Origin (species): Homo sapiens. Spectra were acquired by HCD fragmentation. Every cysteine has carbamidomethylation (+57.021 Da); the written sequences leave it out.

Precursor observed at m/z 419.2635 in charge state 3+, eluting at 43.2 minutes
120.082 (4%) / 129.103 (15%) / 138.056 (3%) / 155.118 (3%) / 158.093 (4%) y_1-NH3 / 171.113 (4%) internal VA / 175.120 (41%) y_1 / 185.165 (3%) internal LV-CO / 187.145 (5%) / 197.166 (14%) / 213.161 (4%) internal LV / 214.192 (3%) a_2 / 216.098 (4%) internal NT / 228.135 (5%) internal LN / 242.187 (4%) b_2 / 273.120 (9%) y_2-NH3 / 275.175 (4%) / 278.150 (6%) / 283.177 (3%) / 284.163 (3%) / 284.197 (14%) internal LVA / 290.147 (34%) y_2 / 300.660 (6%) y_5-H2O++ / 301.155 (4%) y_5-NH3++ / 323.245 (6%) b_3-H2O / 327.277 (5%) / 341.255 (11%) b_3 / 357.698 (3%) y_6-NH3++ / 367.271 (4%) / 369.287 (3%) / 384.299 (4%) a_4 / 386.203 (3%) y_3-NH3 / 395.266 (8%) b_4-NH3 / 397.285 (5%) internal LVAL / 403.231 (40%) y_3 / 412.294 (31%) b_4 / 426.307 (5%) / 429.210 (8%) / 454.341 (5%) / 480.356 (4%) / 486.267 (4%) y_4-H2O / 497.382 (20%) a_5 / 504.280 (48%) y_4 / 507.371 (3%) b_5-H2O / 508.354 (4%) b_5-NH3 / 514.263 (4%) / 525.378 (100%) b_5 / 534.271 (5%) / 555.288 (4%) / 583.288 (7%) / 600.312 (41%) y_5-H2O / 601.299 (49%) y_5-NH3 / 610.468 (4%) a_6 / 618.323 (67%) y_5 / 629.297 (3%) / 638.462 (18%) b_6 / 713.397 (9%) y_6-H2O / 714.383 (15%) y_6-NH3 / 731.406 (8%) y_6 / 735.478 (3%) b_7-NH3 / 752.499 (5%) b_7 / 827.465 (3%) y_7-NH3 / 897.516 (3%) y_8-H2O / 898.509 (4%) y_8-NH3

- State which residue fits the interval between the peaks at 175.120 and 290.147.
  Subtraction gives 115.027, which matches the residue mass of aspartate (D) (115.027).

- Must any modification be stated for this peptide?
  No, none to report.

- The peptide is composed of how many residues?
  11 residues.

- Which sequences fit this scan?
  KLVALLNTLDR
Certainty: 99%

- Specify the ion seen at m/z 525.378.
  m/z 525.378 represents b_5, namely the first 5 residues (KLVAL), charge 1+.

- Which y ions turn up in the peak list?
  y1, y2, y3, y4, y5 and y6.